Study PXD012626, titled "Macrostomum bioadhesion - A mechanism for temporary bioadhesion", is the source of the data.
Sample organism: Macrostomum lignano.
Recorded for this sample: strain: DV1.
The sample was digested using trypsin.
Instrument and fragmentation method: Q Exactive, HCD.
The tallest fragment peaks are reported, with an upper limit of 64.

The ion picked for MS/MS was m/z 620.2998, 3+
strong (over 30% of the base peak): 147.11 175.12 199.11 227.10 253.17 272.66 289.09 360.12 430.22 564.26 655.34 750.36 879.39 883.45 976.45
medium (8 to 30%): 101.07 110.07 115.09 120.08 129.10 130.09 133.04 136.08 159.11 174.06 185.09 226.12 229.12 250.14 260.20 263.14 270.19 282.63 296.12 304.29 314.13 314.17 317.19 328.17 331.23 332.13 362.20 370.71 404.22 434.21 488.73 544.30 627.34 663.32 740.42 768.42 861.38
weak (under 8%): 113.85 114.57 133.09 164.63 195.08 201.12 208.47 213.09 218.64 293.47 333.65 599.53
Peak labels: y1 (175.12), y3 (317.19), y4 (404.22), y5 (564.26), y5(2+) (282.63), y6 (663.32), y7 (750.36), y8 (879.39), y9 (976.45), y9(2+) (488.73), b2 (270.19), b3 (430.22), b5 (655.34), b5(2+) (328.17), b6 (768.42), b7 (883.45), y8-H2O (861.38), b2-NH3 (253.17), a5 (627.34), a6 (740.42), DP-CO internal (185.09), PE-CO internal (199.11), LD-CO internal (201.12), DP internal (213.09), PQ internal (226.12), PE internal (227.10), LD internal (229.12), PES-H2O internal (296.12), PES internal (314.13), imm(Q) (101.07), imm(C(cam)) (133.04)
Proposed peptide: LRC(+57.02)PQLDPESVC(+57.02)SAAR
Probability correct: 99%
Chemical formula: C75H127N25O26S2 | Monoisotopic mass: 1857.8826 Da | Share of listed intensity explained: 64% | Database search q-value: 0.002 | Termini: one end was not made by the enzyme | Order taken from the database: L1-R2, P4-Q5